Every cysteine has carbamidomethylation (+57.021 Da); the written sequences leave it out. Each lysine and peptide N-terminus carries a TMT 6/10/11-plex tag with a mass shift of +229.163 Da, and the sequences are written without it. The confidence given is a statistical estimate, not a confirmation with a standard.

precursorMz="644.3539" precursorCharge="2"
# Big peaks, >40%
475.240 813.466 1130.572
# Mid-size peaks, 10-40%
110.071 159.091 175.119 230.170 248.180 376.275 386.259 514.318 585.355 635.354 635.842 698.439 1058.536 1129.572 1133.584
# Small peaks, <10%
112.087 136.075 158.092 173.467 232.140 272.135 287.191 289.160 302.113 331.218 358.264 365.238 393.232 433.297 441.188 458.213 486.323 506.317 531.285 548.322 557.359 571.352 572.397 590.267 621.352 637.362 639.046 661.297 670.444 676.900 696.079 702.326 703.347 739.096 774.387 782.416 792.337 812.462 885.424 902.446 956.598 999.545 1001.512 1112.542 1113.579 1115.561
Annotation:
- b6, 813.466
- y3, 475.240
- whole tag, 230.170
- b4, 585.355
- y1, 175.119
- b5, 698.439
- b3, 514.318
- prec-H2O^2, 635.354
- imm(W), 159.091
- prec-NH3^2, 635.842
- b2, 386.259
- y7, 902.446
- y2-NH3, 272.135
- b8, 1113.579
- b1, 287.191
- a2, 358.264
- y6, 774.387
- b7, 999.545
- y3-NH3, 458.213
- y8, 1001.512
- a4, 557.359
- y4, 590.267
- a5, 670.444
- y1-NH3, 158.092
- imm(R-NH3), 112.087
- int. DW, 302.113
- y7-NH3, 885.424
- y5, 703.347
- a3, 486.323
- y2, 289.160
Best hit: GVQAIDWNR
Chance of being right: 0.99
Modified residues: only the fixed ones | Elemental formula: C54[13C]4H91N16[15N]O16 | Theoretical neutral mass: 1286.6934 Da | Protein: Conidiophore development protein hymA (CTHT_0007370, G0RYP0) | Position in protein: 190-198 | Species: Chaetomium thermophilum | Residues whose order the peaks leave open: none

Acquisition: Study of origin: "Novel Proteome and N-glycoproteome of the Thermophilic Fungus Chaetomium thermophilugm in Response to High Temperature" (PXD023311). Origin (species): Thermochaetoides thermophila. Experimental condition: strain: CGMCC 3.17990; material: mycelium; medium: CCM medium; time: 3 days growth; temperature: 30, 50 and 55 °C mixed in one TMT set; fraction: 8. The digesting enzyme was trypsin. Instrument: Q Exactive Plus; fragmentation: HCD.